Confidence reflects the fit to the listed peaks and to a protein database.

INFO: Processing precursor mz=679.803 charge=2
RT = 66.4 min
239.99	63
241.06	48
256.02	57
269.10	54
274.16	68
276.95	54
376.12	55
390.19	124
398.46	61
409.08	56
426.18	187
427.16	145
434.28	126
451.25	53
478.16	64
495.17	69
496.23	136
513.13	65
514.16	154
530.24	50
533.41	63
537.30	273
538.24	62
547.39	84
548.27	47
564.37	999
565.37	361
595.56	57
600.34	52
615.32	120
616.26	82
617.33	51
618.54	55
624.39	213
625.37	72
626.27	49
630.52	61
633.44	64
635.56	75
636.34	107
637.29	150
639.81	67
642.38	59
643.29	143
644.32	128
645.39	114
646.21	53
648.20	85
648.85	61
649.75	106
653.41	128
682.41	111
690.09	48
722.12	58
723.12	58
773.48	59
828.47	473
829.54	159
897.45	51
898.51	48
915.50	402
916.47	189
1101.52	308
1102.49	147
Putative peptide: QEGESFGSFTNR
Certainty: 99%
PTMs: none; Backbone bonds with an ion: 6 of 11; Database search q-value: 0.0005; Measured neutral mass: 1357.591 Da; Residues the ladder does not order: Q1-E2, G3-E4, F6-G7, T10-R12
Annotation: [(390.19, "y3"), (537.30, "y4"), (624.39, "y5"), (828.47, "y7"), (915.50, "y8"), (1101.52, "y10"), (897.45, "y8-H2O"), (426.18, "b4-H2O"), (513.13, "b5-H2O"), (514.16, "b5-NH3"), (538.24, "y4 iso1"), (625.37, "y5 iso1"), (829.54, "y7 iso1"), (916.47, "y8 iso1"), (1102.49, "y10 iso1")]

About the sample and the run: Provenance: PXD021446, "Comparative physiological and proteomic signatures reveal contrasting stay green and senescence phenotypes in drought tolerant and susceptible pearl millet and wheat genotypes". Species in the dataset: Triticum aestivum and [Pennisetum] glaucum subsp. monodii. Experimental condition: extract: total protein, SDS-PAGE pre-fractionated, in-gel tryptic digest. Proteolysis: trypsin. Instrument used: LTQ Orbitrap Elite. Fragmentation used: CID. Fragment m/z values are accurate only to about 0.5.